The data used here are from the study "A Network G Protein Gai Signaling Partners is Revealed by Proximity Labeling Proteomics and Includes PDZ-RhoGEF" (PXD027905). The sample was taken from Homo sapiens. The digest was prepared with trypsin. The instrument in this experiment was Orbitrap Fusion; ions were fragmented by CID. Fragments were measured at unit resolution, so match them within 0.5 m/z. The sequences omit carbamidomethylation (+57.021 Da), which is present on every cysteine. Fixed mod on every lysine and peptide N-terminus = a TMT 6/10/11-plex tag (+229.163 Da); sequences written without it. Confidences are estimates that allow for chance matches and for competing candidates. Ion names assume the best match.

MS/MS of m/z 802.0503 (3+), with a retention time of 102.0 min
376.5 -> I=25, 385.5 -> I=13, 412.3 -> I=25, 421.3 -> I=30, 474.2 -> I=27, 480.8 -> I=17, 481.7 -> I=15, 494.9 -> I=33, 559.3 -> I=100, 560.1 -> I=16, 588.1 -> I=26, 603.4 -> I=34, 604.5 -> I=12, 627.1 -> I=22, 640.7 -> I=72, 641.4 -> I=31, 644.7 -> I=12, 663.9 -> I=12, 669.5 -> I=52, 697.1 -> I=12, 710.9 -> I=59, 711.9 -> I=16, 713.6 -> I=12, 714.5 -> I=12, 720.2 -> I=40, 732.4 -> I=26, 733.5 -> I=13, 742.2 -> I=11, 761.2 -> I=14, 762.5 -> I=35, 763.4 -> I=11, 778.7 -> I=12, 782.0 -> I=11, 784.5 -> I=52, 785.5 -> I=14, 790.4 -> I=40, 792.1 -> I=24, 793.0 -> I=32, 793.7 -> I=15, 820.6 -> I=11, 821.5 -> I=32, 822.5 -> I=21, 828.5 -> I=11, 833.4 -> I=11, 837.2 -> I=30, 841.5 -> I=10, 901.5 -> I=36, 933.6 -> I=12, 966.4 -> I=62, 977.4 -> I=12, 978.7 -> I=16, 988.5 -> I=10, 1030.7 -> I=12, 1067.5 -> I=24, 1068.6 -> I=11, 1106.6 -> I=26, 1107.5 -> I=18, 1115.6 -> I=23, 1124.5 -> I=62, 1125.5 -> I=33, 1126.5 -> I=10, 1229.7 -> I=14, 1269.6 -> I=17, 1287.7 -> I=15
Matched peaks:
421.3  b6++
474.2  y4
494.9  b7++
559.3  b8++
603.4  y5
604.5  y5 isotope
640.7  b9++
669.5  b10++
710.9  b11-H2O++
720.2  b11++
732.4  y6
733.5  y6 isotope
837.2  b13++
841.5  b6
901.5  b14++
966.4  y8
988.5  b7
1030.7  b16++
1067.5  y9
1068.6  y9 isotope
1106.6  b18-H2O++
1115.6  b18++
1124.5  y10
1125.5  y10 isotope
Ranked matches:
1. TTHNSAFEYGTYAEEEGLR 99%
Chemical formula: C102[13C]4H155N26[15N]O37; Calculated monoisotopic mass: 2403.1182 Da; Precursor mass error: +4.5 ppm; Bond coverage: 11 of 18; Protein: Immunoglobulin superfamily member 3 (IGSF3, O75054); Protein positions: 733-751; Organism: Homo sapiens